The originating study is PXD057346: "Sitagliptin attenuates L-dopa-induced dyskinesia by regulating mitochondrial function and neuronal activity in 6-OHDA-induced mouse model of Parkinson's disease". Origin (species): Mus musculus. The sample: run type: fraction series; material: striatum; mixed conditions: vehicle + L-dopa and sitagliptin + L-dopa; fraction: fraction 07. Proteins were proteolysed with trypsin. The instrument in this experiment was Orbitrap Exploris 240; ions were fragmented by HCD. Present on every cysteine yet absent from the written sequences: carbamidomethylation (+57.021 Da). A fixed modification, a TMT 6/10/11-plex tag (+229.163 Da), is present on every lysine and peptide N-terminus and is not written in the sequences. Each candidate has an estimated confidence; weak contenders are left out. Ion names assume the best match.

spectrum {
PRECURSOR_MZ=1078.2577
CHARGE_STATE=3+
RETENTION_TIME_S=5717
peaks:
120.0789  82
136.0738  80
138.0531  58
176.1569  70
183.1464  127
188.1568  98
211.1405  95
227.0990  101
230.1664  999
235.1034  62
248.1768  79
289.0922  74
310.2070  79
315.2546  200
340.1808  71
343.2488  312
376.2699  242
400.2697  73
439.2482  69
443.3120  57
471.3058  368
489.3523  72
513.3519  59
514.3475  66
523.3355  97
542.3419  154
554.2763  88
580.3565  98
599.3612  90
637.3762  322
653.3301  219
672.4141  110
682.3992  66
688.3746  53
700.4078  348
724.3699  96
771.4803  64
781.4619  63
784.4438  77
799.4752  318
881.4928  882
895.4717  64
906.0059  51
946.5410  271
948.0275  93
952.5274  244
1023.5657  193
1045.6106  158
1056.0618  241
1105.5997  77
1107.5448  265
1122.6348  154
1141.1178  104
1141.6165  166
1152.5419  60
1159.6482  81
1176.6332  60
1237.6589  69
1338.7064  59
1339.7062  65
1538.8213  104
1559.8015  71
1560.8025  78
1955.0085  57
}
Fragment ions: 230.1664 whole tag; 881.4928 y6; 471.3058 b2; 700.4078 b5; 637.3762 y4; 799.4752 b6; 343.2488 b1; 946.5410 b7; 952.5274 y7; 376.2699 y1; 1056.0618 b15 2+; 315.2546 a1; 1023.5657 y8; 1141.6165 b17 2+ 13C; 1045.6106 b8; 1122.6348 y9; 542.3419 b3; 672.4141 a5; 1141.1178 b17 2+; 580.3565 y3; 523.3355 y2; 948.0275 b13 2+; 599.3612 b4; 120.0789 immonium F; 1159.6482 b9; 136.0738 immonium Y; 1105.5997 b16 2+; 784.4438 y5; 1237.6589 y10; 682.3992 b5-H2O; 514.3475 a3; 1339.7062 y11 13C; 771.4803 a6; 781.4619 b6-H2O; 1176.6332 b18 2+; 1338.7064 y11; 443.3120 a2; 688.3746 int(NKTD)
Call: LQAGTVFVNTYNKTDVAAPFGGFK (confidence 0.99)
PTMs: only the fixed ones; Calculated mass: 3231.7901 Da; Matched intensity: 75%; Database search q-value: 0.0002; Protein: Cytosolic 10-formyltetrahydrofolate dehydrogenase (Aldh1l1, Q8R0Y6); Residues: 853-876; Observed mass: 3231.751 Da; Stretches of unproven order: T10-K13